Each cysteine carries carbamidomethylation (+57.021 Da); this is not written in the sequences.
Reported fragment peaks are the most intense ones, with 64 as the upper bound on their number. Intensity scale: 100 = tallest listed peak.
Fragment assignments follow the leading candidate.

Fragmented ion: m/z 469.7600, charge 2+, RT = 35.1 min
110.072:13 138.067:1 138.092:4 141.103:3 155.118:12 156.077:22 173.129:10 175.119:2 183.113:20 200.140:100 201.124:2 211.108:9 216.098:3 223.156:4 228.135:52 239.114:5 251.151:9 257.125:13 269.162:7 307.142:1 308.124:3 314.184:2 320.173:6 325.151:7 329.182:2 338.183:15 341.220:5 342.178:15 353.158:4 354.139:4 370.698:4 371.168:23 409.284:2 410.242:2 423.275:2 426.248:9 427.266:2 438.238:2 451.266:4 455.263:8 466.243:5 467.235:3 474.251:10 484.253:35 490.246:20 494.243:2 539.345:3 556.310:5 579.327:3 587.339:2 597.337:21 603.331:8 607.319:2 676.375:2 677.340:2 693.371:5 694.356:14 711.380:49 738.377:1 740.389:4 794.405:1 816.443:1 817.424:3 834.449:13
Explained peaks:
mz,ion
156.077,y1 +H
257.125,y2 +T
371.168,y3 +N
484.253,y4 +I
597.337,y5 +I
711.380,y6 +N
228.135,b2 +NL
342.178,b3 +N
455.263,b4 +I
138.067,y1-H2O
239.114,y2-H2O
353.158,y3-H2O
354.139,y3-NH3
466.243,y4-H2O
579.327,y5-H2O
693.371,y6-H2O
694.356,y6-NH3
211.108,b2-NH3
325.151,b3-NH3
438.238,b4-NH3
200.140,a2
314.184,a3
427.266,a4
216.098,NT internal
329.182,INT internal
341.220,LNI internal
110.072,imm H
Top candidate: NLNIINTH
Posterior probability: 90%
Calculated mass: 937.4981 Da; Explained intensity: 68%; Bonds covered: 6 of 7; Observed mass: 937.505 Da
Probably co-isolated: SLHLPM[Oxidation]AR [z=2] - y1 175.119, b2 201.124, b3 338.183, b4 451.266, y4 490.246, y5 603.331, y6 740.389

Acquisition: Species sampled: Homo sapiens. Acquired with HCD fragmentation.